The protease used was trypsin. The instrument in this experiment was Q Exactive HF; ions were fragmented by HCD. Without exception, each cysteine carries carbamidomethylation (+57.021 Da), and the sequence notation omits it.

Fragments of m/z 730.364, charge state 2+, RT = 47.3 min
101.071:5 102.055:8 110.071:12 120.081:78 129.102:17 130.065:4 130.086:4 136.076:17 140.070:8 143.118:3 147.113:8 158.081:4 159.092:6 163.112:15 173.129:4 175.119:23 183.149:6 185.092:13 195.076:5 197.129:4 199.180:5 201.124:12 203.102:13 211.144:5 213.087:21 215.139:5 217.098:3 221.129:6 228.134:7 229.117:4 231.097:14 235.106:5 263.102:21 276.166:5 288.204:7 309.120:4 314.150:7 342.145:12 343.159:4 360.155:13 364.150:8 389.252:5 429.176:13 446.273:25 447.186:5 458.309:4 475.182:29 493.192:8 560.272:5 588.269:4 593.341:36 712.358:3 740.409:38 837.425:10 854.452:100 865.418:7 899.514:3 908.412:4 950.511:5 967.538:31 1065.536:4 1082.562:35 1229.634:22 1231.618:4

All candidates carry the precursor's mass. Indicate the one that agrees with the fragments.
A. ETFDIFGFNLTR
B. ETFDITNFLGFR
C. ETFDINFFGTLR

Select C (ETFDINFFGTLR). b and y ions matched in the spectrum: 9 for A, 7 for B and 12 for C.

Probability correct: 99%
Peak labels: a1 102.06, imm F 120.08, y1 175.12, int. TL-H2O 197.13, int. DI-CO 201.12, a2 203.10, b2-H2O 213.09, int. TL 215.14, int. IN 228.13, int. DI 229.12, b2 231.10, int. FD-CO 235.11, int. FD 263.10, y2 288.20, int. DIN 343.16, b3-H2O 360.16, int. TFD 364.15, y3 389.25, y4 446.27, b4-H2O 475.18, b4 493.19, b5-H2O 588.27, y5 593.34, y6 740.41, y7-NH3 837.43, y7 854.45, y8-NH3 950.51, y8 967.54, y9-NH3 1065.54, y9 1082.56, y10 1229.63